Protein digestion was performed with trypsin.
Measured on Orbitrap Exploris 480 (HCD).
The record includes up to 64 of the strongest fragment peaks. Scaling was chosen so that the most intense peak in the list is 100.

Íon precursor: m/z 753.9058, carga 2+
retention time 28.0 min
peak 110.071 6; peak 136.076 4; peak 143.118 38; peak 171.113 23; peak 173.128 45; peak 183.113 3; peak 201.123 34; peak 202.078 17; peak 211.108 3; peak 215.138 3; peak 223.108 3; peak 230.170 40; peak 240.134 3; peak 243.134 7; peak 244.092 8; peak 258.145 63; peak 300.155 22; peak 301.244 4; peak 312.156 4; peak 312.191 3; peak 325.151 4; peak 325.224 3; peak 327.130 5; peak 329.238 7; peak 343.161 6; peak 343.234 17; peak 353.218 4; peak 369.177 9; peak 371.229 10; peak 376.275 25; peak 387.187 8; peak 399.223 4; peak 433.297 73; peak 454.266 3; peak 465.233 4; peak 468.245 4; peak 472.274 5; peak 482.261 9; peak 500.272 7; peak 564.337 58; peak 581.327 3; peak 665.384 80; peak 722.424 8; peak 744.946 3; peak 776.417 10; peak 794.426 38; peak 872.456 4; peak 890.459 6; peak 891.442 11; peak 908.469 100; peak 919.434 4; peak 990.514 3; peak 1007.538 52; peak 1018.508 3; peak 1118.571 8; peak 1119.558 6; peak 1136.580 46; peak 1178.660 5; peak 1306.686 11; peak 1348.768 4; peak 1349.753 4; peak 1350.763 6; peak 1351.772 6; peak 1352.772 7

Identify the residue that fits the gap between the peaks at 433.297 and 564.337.
The step is 131.040; methionine (M) has residue mass 131.040 and matches it.

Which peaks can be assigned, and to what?
y1+ +K[TMT6plex] 376.275; y2+ +G 433.297; y3+ +M 564.337; y4+ +T 665.384; y5+ +E 794.426; y6+ +N 908.469; y7+ +V 1007.538; y8+ +E 1136.580; y10+ +GI 1306.686; b2+ +SI 201.123; b3+ +G 258.145; b4+ +I 371.229; b5+ +E 500.272; y5-H2O+ 776.417; y6-H2O+ 890.459; y6-NH3+ 891.442; y7-NH3+ 990.514; y8-H2O+ 1118.571; y8-NH3+ 1119.558; b2-H2O+ 183.113; b3-H2O+ 240.134; b4-H2O+ 353.218; b5-H2O+ 482.261; b6-H2O+ 581.327; a2+ 173.128; a4+ 343.234; a5+ 472.274; internal IG-CO 143.118; internal IG 171.113; internal IE-CO 215.138; internal IE 243.134; internal NE 244.092; internal GIE 300.155; internal EVN-H2O 325.151; internal EVN 343.161; internal GIEV 399.223; whole tag 230.170

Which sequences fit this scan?
1) SIGIEVNETMGK[TMT6plex] (0.99)

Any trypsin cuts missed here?
The peptide contains none.